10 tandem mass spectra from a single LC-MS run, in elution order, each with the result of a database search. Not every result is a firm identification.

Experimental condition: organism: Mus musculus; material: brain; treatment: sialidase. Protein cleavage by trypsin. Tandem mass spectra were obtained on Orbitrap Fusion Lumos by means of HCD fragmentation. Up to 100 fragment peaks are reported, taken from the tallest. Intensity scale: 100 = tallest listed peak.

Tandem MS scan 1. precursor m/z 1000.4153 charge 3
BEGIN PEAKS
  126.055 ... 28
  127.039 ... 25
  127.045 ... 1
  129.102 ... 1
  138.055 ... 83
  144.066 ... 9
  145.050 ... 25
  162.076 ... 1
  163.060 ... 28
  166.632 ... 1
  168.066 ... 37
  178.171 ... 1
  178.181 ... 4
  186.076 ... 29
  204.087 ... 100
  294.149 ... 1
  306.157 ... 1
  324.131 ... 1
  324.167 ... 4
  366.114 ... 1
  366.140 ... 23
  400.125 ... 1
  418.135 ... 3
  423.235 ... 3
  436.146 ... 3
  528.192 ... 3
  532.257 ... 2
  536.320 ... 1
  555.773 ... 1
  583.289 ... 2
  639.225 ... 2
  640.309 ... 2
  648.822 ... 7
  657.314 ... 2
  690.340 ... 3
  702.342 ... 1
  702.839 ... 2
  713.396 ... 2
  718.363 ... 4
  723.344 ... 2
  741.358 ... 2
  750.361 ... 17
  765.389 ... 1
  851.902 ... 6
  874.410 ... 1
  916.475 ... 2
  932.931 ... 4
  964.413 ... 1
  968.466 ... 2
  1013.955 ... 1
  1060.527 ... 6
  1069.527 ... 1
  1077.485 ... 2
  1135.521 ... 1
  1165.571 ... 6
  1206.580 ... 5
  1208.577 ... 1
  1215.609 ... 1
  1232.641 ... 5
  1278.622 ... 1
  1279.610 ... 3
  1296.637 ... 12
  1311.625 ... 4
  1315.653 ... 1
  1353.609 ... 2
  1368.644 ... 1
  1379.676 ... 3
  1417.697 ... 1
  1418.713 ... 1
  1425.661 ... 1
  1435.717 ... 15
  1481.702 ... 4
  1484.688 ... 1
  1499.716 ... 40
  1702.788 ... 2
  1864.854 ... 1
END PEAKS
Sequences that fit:
  VSHVLN[Glycan:HexNAc2Hex8]DTHM[Oxidation]K (90%)
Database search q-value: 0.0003
Interpreted peaks: 129.102: y1-H2O, 138.055: oxonium HexNAc fragment, 144.066: oxonium HexNAc fragment, 168.066: oxonium HexNAc-2H2O, 186.076: oxonium HexNAc-H2O, 204.087: oxonium HexNAc, 294.149: y2, 306.157: b3-H2O, 324.167: b3, 366.140: oxonium HexHexNAc, 423.235: b4, 528.192: oxonium Hex2HexNAc, 532.257: y4, 536.320: b5, 555.773: y9++, 648.822: Y0++, 750.361: Y1++, 765.389: b7, 851.902: Y2++, 874.410: y7, 932.931: Y3++, 1013.955: Y4++, 1296.637: Y0, 1499.716: Y1, 1702.788: Y2, 1864.854: Y3

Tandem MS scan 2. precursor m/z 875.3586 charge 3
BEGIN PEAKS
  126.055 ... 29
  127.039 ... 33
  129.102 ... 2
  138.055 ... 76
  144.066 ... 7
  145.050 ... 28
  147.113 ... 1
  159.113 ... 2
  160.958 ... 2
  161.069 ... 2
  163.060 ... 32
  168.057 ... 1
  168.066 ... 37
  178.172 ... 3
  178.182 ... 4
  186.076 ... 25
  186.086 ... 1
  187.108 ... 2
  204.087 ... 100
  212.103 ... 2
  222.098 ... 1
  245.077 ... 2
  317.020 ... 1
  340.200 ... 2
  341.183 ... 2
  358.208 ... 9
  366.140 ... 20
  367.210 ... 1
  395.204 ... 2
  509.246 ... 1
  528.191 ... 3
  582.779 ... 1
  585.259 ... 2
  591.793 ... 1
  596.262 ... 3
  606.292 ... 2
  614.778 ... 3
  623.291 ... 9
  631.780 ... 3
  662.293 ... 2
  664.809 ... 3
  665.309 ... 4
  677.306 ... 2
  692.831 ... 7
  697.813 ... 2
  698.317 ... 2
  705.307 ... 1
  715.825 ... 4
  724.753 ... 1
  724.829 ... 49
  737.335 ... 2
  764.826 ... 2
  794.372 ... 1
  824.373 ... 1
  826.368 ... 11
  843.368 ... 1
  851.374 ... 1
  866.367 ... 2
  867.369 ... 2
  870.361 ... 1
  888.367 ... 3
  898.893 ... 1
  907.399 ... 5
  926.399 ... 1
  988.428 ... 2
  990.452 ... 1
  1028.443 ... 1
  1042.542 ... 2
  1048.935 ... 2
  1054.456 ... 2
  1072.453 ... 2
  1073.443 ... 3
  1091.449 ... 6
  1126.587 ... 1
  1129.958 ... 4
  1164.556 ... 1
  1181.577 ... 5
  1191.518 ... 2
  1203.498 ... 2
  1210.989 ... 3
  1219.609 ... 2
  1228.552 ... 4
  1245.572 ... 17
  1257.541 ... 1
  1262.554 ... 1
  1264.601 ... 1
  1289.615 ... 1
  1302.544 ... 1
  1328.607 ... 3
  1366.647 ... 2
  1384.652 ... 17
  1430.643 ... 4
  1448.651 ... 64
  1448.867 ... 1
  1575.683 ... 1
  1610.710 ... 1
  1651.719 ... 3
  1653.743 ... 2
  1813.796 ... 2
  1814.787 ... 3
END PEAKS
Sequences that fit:
  SVAHN[Glycan:HexNAc2Hex6]MTM[Oxidation]PNK (90%)
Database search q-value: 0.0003
Interpreted peaks: 129.102: y1-H2O, 138.055: oxonium HexNAc fragment, 144.066: oxonium HexNAc fragment, 147.113: y1, 159.113: a2, 168.066: oxonium HexNAc-2H2O, 186.076: oxonium HexNAc-H2O, 187.108: b2, 204.087: oxonium HexNAc, 212.103: internal PN, 340.200: y3-H2O, 341.183: y3-NH3, 358.208: y3, 366.140: oxonium HexHexNAc, 367.210: a4, 395.204: b4, 509.246: b5, 528.191: oxonium Hex2HexNAc, 606.292: y5, 623.291: Y0++, 724.829: Y1++, 737.335: y6, 824.373: b8-CH4SO, 826.368: Y2++, 851.374: y7, 870.361: b8-H2O, 888.367: b8, 907.399: Y3++, 988.428: y8, 1245.572: Y0, 1448.651: Y1, 1651.719: Y2, 1813.796: Y3, 1814.787: Y3 isotope

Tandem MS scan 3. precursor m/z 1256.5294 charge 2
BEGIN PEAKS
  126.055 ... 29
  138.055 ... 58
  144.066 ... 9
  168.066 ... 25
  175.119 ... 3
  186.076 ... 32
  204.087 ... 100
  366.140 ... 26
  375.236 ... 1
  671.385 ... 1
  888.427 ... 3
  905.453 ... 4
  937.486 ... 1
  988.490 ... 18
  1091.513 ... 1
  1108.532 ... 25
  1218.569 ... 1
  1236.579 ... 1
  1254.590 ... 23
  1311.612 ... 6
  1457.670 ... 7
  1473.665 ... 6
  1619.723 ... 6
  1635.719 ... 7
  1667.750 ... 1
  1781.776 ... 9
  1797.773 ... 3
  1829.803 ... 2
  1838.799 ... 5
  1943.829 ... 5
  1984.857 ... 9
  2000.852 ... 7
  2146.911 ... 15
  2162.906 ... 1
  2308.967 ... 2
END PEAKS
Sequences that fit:
  AMDN[Glycan:HexNAc4Hex4Fuc1]VTVR (90%)
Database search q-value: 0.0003
Interpreted peaks: 138.055: oxonium HexNAc fragment, 144.066: oxonium HexNAc fragment, 168.066: oxonium HexNAc-2H2O, 175.119: y1, 186.076: oxonium HexNAc-H2O, 204.087: oxonium HexNAc, 366.140: oxonium HexHexNAc, 375.236: y3, 905.453: Y0, 1108.532: Y1, 1254.590: Y1+Fuc, 1311.612: Y2, 1457.670: Y2+Fuc, 1473.665: Y3, 1635.719: Y4, 1797.773: Y5

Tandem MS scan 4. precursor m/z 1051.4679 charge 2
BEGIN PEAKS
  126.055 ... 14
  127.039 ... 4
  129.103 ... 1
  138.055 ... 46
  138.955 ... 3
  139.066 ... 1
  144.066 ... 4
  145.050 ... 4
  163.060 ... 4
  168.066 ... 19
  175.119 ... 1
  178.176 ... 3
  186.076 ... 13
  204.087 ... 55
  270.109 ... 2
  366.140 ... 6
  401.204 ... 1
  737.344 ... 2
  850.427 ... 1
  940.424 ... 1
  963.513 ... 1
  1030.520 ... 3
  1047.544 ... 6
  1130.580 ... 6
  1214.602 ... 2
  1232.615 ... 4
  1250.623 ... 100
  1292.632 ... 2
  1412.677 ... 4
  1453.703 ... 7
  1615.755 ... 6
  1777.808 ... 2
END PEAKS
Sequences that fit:
  GTEILGNSTR with an N-glycan of about 1054 Da, composition not settled (90%)
Interpreted peaks: 138.055: oxonium HexNAc fragment, 144.066: oxonium HexNAc fragment, 168.066: oxonium HexNAc-2H2O, 175.119: y1, 186.076: oxonium HexNAc-H2O, 204.087: oxonium HexNAc, 270.109: b3-H2O, 366.140: oxonium HexHexNAc, 401.204: b4, 1047.544: Y0, 1250.623: Y1, 1453.703: Y2, 1615.755: Y3, 1777.808: Y4

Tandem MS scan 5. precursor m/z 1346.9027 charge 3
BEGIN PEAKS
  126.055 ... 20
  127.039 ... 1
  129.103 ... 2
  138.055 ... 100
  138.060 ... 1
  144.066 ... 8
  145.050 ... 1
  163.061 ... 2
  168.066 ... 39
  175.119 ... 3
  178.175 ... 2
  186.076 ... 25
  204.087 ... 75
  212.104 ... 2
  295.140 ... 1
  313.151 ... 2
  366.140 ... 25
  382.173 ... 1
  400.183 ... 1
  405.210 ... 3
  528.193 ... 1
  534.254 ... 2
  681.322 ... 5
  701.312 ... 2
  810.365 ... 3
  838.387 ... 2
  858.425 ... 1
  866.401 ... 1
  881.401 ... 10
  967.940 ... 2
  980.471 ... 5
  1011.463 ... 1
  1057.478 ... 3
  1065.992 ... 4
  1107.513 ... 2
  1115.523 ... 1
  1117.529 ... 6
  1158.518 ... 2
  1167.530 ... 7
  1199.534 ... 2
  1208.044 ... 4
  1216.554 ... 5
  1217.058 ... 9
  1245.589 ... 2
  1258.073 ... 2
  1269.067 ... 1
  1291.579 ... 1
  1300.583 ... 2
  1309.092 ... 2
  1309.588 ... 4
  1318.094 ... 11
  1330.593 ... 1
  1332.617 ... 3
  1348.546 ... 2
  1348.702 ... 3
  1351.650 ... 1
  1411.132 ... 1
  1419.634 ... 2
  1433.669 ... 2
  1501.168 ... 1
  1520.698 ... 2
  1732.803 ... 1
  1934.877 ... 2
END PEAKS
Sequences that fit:
  SDVPNTSPNSTSQHVAEFETER carrying about 1607 Da of N-glycan of unsettled composition (90%)
Interpreted peaks: 138.055: oxonium HexNAc fragment, 144.066: oxonium HexNAc fragment, 168.066: oxonium HexNAc-2H2O, 175.119: y1, 186.076: oxonium HexNAc-H2O, 204.087: oxonium HexNAc, 212.104: internal PN, 295.140: internal PNT-H2O, 313.151: internal PNT, 366.140: oxonium HexHexNAc, 400.183: internal PNTS, 405.210: y3, 528.193: oxonium Hex2HexNAc, 534.254: y4, 681.322: y5, 701.312: b7, 810.365: y6, 866.401: y15++, 881.401: y7, 980.471: y8, 1057.478: y19-NH3++, 1065.992: y19++, 1115.523: y20++, 1117.529: y9, 1216.554: Y0++, 1217.058: Y0++ isotope, 1245.589: y10, 1318.094: Y1++, 1332.617: y11, 1419.634: Y2++, 1433.669: y12, 1520.698: y13

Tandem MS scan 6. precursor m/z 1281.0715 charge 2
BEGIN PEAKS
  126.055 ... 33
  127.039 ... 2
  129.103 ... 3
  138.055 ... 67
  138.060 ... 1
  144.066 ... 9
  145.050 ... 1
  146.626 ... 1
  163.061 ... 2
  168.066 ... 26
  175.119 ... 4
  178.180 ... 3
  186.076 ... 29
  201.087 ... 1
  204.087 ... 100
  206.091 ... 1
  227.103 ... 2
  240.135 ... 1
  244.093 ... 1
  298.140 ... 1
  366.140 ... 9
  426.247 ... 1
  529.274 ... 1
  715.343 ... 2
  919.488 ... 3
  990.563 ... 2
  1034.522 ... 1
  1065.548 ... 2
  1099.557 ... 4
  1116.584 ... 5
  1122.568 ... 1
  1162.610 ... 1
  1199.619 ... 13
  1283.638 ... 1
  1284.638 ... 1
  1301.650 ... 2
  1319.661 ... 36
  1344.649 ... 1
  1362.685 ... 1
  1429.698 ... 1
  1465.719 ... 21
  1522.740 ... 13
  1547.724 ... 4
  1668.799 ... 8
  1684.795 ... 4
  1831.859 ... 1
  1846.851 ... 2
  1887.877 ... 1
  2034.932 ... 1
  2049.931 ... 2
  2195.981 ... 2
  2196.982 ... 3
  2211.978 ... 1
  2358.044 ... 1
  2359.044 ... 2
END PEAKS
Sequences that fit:
  VWDTAAALNR plus an N-glycan near 1445 Da; its composition is open (90%)
Interpreted peaks: 138.055: oxonium HexNAc fragment, 144.066: oxonium HexNAc fragment, 168.066: oxonium HexNAc-2H2O, 175.119: y1, 186.076: oxonium HexNAc-H2O, 204.087: oxonium HexNAc, 366.140: oxonium HexHexNAc, 715.343: b7, 1116.584: Y0, 1319.661: Y1, 1465.719: Y1+Fuc, 1522.740: Y2, 1668.799: Y2+Fuc, 1684.795: Y3, 1846.851: Y4

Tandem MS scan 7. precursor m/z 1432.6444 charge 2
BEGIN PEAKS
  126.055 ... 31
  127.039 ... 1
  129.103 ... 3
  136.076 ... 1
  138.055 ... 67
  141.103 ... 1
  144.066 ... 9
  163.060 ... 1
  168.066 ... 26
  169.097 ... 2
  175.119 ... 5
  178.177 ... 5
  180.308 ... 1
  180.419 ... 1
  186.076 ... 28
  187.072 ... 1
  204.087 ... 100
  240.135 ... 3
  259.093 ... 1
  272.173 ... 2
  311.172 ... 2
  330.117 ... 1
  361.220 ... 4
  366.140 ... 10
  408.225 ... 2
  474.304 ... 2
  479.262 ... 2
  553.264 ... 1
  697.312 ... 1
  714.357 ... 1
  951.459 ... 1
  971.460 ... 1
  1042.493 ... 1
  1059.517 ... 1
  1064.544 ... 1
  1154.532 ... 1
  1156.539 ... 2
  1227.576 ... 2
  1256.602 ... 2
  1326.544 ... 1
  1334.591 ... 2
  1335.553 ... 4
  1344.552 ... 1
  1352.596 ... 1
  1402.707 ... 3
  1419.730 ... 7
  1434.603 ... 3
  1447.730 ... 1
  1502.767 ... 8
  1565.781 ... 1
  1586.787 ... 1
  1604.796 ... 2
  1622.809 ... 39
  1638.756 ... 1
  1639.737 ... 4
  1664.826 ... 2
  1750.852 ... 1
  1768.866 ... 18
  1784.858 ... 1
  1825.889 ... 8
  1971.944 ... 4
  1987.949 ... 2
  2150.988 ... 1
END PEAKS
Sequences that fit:
  GETASLLC[Carbamidomethyl]NISVR plus an N-glycan near 1445 Da; its composition is open (90%)
Interpreted peaks: 138.055: oxonium HexNAc fragment, 144.066: oxonium HexNAc fragment, 168.066: oxonium HexNAc-2H2O, 175.119: y1, 186.076: oxonium HexNAc-H2O, 187.072: b2, 204.087: oxonium HexNAc, 361.220: y3, 366.140: oxonium HexHexNAc, 474.304: y4, 479.262: y8-NH3++, 1042.493: b10-NH3, 1059.517: b10, 1419.730: Y0, 1622.809: Y1, 1768.866: Y1+Fuc, 1825.889: Y2, 1971.944: Y2+Fuc, 1987.949: Y3

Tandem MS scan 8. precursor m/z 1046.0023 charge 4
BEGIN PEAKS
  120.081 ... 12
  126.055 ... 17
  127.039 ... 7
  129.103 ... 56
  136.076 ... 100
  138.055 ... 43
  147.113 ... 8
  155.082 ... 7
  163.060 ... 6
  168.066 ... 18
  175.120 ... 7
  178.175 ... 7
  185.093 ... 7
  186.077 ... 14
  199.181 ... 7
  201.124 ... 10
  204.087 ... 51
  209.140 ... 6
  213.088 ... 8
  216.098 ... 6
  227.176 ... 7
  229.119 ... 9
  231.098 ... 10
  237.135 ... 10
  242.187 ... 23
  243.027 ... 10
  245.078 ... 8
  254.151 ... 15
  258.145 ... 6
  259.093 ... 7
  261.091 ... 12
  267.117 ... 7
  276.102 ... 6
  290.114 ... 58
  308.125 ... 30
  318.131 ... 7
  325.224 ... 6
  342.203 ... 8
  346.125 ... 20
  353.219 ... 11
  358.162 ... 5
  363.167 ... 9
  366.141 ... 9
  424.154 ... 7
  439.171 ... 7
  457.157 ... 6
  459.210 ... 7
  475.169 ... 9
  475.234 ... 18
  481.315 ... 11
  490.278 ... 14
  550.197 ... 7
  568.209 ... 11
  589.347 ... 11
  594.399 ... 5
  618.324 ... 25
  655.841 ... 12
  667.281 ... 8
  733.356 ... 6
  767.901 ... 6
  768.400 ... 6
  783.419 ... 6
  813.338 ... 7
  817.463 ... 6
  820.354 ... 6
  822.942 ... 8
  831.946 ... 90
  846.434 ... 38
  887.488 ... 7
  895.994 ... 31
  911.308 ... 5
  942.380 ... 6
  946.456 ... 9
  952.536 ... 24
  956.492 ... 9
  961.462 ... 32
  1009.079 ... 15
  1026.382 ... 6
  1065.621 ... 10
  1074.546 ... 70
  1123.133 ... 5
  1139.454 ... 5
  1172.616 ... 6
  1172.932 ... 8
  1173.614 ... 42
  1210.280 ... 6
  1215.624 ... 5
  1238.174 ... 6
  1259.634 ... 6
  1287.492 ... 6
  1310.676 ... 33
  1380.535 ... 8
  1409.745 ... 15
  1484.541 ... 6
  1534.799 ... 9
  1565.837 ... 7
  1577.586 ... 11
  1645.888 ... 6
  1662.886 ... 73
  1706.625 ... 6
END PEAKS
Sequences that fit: unknown

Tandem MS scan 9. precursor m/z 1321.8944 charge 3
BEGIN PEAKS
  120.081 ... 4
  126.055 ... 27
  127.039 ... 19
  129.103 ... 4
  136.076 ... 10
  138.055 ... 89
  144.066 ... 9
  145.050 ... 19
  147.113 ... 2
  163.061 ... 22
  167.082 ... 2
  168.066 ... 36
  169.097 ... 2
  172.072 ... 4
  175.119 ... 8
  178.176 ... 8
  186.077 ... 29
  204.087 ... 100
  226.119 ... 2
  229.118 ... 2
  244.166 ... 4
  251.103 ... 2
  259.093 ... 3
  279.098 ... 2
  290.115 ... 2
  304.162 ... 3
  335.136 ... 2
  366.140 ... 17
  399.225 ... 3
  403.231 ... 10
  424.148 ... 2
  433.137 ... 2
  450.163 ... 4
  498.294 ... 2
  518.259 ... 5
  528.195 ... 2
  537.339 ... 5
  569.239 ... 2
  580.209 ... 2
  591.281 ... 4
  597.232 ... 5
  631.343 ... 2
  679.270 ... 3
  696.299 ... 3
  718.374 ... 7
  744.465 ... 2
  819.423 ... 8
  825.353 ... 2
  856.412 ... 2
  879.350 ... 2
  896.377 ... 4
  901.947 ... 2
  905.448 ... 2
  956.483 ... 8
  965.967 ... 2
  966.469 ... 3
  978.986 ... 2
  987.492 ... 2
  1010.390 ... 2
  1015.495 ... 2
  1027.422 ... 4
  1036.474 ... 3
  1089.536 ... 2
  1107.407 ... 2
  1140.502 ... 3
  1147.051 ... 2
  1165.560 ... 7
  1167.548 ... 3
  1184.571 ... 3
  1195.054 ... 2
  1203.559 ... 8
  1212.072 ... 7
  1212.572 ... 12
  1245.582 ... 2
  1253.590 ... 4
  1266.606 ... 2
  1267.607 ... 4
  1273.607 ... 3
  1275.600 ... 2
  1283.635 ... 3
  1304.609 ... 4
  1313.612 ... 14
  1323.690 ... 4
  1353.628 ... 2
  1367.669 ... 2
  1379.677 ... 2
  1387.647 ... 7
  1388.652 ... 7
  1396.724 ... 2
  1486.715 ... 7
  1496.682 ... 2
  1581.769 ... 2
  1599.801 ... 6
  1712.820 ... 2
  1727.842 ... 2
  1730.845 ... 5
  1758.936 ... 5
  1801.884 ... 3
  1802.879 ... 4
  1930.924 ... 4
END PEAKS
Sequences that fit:
  GNYDFVEAMIVNN[Glycan:HexNAc2Hex7]HTSLDVER (90%)
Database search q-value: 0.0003
Interpreted peaks: 120.081: immonium F, 136.076: immonium Y, 138.055: oxonium HexNAc fragment, 144.066: oxonium HexNAc fragment, 168.066: oxonium HexNAc-2H2O, 172.072: b2, 175.119: y1, 186.077: oxonium HexNAc-H2O, 204.087: oxonium HexNAc, 229.118: internal VE, 251.103: internal YD-CO, 279.098: internal YD, 304.162: y2, 335.136: b3, 366.140: oxonium HexHexNAc, 403.231: y3, 433.137: b4-NH3, 450.163: b4, 518.259: y4, 528.195: oxonium Hex2HexNAc, 569.239: a5, 580.209: b5-NH3, 597.232: b5, 631.343: y5, 679.270: b6-NH3, 696.299: b6, 718.374: y6, 819.423: y7, 879.350: b8-NH3, 896.377: b8, 905.448: y16-NH3++, 956.483: y8, 978.986: y17-NH3++, 987.492: y17++, 1010.390: b9-NH3, 1027.422: b9, 1140.502: b10, 1167.548: y10-NH3, 1184.571: y10, 1212.072: Y0++, 1212.572: Y0++ isotope, 1266.606: y11-NH3, 1283.635: y11, 1313.612: Y1++, 1353.628: b12, 1396.724: y12, 1581.769: y14-NH3, 1727.842: y15

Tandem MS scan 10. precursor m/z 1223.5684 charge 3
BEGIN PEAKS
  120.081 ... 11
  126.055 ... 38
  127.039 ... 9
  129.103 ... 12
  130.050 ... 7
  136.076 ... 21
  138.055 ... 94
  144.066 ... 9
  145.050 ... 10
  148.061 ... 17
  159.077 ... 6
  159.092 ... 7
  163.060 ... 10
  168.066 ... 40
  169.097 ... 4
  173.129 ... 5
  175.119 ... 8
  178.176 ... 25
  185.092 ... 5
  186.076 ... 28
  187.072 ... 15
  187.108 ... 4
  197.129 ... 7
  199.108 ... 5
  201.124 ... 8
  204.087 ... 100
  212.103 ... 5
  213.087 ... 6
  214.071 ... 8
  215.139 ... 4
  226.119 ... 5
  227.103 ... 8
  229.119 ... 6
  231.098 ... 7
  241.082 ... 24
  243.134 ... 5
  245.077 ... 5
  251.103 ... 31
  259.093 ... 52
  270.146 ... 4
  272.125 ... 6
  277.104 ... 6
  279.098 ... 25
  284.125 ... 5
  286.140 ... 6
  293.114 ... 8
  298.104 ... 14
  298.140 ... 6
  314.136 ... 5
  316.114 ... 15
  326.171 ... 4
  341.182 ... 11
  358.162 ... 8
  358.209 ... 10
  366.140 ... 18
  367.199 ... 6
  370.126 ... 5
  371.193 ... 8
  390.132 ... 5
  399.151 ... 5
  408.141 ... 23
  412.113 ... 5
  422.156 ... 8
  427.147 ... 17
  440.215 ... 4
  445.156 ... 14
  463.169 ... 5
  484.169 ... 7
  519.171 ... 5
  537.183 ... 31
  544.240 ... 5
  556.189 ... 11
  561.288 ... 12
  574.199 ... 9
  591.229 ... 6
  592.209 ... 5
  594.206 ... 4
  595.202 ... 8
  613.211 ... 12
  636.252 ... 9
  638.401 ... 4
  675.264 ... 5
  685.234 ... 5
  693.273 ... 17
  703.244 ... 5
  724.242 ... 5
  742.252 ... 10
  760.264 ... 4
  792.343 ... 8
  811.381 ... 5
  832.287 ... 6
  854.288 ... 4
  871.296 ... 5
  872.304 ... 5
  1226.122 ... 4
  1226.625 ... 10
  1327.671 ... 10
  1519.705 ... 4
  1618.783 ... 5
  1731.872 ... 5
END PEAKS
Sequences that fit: unassigned